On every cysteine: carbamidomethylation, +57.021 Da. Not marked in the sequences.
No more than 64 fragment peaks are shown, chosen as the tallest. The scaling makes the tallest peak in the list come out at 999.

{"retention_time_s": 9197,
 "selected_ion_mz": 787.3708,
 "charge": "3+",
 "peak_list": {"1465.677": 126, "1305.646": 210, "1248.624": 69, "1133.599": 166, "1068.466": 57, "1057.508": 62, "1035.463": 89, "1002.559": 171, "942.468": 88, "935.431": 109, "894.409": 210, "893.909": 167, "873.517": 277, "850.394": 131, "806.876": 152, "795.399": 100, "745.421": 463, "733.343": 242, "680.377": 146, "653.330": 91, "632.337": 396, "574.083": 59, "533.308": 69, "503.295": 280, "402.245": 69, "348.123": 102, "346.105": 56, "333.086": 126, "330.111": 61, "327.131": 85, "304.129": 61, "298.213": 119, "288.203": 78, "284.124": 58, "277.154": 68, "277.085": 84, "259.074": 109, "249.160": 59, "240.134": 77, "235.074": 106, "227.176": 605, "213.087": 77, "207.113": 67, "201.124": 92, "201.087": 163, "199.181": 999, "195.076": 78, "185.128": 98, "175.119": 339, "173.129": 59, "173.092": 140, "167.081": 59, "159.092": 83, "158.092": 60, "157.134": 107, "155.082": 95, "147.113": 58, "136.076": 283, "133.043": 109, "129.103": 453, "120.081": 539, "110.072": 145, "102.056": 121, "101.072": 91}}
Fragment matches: imm. E (102.056), imm. F (120.081), imm. C(cam) (133.043), int LA-CO (157.134), y1-NH3 (158.092), int AE-CO (173.092), y1 (175.119), int LA (185.128), a2 (199.181), int AE (201.087), b2 (227.176), int M[Oxidation]S (235.074), int EM[Oxidation]-H2O (259.074), int EM[Oxidation] (277.085), y2 (288.203), b3 (298.213), int AEM[Oxidation]-H2O (330.111), int CGD (333.086), int AEM[Oxidation] (348.123), y3 (402.245), y4 (503.295), y5 (632.337), y11^2 (653.330), y12^2 (733.343), y6 (745.421), y13^2 (806.876), y14^2 (850.394), y7 (873.517), y15^2 (893.909), y15^2 M+1 (894.409), y8 (1002.559), y9 (1133.599), y10 (1248.624), y11 (1305.646), y12 (1465.677)
Rank 1: LLAEM[Oxidation]SSFCGDMEKLETNLR 0.99
PTMs: oxidation on M5 | Theoretical neutral mass: 2359.0858 Da | Precursor error: +2.0 ppm | Protein: Apoptosis inhibitor 5 (API5, Q9BZZ5) | Position in protein: 289-308 | Residues the ladder does not order: E4-M5

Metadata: Sample from Homo sapiens. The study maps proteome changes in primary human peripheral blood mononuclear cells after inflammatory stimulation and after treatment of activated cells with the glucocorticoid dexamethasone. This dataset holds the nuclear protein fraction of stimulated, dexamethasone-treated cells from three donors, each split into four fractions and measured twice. Sample details: material: peripheral blood mononuclear cells; treatment: inflammatory stimulation plus dexamethasone; extract: nuclear proteins; method: Q Exactive LC-MS/MS. Digested with trypsin. Ion dissociation was performed by HCD.